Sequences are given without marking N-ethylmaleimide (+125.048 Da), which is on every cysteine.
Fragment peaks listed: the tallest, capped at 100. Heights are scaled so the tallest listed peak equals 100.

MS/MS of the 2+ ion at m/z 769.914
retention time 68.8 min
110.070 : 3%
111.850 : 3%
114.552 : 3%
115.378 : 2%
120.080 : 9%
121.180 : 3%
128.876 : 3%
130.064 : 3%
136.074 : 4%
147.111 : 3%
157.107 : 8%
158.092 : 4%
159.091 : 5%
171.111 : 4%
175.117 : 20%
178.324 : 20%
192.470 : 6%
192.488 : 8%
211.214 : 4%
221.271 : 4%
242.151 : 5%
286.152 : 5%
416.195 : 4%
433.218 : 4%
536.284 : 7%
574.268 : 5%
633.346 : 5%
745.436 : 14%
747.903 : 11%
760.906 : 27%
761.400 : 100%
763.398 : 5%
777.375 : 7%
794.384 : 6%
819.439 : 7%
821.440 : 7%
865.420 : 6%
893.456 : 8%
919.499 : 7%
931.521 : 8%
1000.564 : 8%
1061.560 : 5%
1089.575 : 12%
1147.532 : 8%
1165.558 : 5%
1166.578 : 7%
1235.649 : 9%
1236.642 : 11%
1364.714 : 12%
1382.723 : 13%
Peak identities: imm. F 120.08, y1-H2O+ 157.11, y1-NH3+ 158.09, imm. W 159.09, y1+ 175.12, int(QL) 242.15, y2-NH3+ 286.15, y3-NH3+ 433.22, b9-H2O++ 536.28, b6+ 745.44, p-H2O++ 760.91, p-NH3++ 761.40, y6-NH3+ 777.38, y6+ 794.38, y7+ 893.46, b7+ 931.52, b9+ 1089.58, y10+ 1235.65, b10+ 1236.64, b11+ 1364.71, y11+ 1382.72
Peptide call: RFTQLVWSAFQR (confidence 0.99)
Chemical formula: C72H107N21O17
Calculated mass: 1537.8154 Da
Intensity explained: 64%
Bonds covered: 8 of 11
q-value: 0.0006
Protein: RHTO0S10e07536g1_1 (RHTO0S_10e07536g, A0A061B5Q5)
Species: Rhodotorula toruloides
Precursor neutral mass: 1537.813 Da
Order taken from the database: T3-L5, S8-A9

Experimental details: The study covers Yarrowia lipolytica and Rhodotorula toruloides. Recorded for this sample: strain: IFO0880; material: cells; method: label-free data-dependent acquisition, Orbitrap Fusion Lumos. Proteins were proteolysed with trypsin. Fragmentation = HCD.